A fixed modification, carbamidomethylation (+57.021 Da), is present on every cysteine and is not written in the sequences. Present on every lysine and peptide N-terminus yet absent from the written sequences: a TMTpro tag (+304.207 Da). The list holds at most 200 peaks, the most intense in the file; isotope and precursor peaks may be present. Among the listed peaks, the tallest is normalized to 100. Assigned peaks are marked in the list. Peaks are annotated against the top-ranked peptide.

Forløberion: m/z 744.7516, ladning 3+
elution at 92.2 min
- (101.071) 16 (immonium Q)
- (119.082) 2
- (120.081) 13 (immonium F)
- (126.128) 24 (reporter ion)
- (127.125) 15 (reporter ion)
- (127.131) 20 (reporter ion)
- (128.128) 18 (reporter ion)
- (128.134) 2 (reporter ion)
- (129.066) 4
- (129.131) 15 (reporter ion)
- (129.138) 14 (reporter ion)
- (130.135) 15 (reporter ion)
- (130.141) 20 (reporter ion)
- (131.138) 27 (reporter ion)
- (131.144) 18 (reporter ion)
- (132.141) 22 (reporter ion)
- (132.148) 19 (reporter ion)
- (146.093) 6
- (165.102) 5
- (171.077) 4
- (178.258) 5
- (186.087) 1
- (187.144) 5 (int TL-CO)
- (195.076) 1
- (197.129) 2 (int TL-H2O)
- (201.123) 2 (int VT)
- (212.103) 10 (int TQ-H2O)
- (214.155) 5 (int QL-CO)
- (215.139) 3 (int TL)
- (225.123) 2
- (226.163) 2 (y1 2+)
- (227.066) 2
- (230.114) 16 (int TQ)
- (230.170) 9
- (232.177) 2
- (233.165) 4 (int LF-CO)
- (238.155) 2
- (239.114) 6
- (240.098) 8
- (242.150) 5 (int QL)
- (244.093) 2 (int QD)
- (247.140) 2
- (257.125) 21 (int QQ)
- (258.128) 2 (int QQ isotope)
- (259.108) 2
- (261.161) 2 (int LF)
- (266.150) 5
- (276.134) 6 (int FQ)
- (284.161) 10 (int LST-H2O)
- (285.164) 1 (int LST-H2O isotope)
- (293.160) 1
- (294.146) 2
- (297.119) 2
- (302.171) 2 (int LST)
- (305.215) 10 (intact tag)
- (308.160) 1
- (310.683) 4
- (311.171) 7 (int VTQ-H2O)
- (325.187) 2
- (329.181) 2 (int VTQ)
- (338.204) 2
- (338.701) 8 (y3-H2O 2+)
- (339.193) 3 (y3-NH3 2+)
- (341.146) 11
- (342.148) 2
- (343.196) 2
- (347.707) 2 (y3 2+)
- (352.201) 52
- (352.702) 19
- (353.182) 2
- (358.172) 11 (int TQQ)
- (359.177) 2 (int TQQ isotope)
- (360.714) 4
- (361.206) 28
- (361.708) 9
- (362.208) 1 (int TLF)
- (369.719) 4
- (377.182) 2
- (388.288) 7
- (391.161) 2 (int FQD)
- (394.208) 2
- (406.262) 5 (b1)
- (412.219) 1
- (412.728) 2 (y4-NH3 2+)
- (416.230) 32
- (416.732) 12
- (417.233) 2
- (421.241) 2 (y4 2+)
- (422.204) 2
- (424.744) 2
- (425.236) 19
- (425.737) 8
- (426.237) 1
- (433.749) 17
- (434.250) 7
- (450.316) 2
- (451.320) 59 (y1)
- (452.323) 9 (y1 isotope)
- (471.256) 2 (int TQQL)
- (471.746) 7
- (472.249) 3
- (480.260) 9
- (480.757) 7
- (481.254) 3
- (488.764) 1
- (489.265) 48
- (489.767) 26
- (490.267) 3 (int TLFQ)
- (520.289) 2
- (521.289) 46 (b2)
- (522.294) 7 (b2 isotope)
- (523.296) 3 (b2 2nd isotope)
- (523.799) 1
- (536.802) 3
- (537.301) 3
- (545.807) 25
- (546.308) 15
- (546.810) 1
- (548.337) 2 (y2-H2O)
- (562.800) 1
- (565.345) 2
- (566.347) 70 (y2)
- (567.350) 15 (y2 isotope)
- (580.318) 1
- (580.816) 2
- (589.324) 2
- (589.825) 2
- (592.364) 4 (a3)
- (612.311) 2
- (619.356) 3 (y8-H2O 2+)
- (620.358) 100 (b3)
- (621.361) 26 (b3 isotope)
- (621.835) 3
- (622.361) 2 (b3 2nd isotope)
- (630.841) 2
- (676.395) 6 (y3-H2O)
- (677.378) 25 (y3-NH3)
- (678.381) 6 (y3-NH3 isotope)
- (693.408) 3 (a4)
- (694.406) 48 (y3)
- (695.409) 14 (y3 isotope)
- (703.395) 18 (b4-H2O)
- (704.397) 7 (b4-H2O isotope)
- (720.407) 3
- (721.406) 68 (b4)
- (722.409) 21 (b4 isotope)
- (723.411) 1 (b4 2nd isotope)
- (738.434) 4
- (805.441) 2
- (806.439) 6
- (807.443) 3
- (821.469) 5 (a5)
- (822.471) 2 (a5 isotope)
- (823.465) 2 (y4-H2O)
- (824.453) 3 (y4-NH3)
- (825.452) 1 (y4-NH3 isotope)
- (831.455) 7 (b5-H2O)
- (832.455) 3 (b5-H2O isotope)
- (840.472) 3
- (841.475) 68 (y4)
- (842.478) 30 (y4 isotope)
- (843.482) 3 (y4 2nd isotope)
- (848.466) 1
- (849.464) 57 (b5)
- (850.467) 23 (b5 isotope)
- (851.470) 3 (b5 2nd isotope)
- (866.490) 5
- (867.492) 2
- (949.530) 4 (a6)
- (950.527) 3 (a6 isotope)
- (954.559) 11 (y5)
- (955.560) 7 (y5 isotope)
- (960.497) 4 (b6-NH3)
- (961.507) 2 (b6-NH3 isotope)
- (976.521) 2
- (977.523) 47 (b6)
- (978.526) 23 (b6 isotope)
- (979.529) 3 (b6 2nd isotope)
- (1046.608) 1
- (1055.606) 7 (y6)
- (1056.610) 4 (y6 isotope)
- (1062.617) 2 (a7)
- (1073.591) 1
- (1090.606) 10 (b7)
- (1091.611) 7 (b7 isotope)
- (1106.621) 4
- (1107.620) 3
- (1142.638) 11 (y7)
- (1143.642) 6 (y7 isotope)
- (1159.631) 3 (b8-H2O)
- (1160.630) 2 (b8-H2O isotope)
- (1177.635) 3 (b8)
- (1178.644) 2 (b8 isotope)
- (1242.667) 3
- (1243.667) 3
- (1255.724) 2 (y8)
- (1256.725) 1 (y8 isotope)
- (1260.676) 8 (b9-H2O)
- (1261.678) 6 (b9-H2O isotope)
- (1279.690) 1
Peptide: TDVTQQLSTLFQDK, 0.99
Modified residues: only the fixed ones | Molecular formula: C86[13C]14H164N20[15N]4O32 | Theoretical neutral mass: 2231.2295 Da | Backbone bonds with an ion: 13 of 13 | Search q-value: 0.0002 | From protein: Apolipoprotein A-IV (Apoa4, P06728) | Measured neutral mass: 2231.233 Da | Residues whose order the peaks leave open: none

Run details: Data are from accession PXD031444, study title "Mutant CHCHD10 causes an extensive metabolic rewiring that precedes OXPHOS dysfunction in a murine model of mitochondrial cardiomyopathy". The material is from Mus musculus. Conditions of this sample: material: heart. Digestion enzyme: trypsin. Spectra were acquired by HCD fragmentation; the instrument was Orbitrap Fusion Lumos.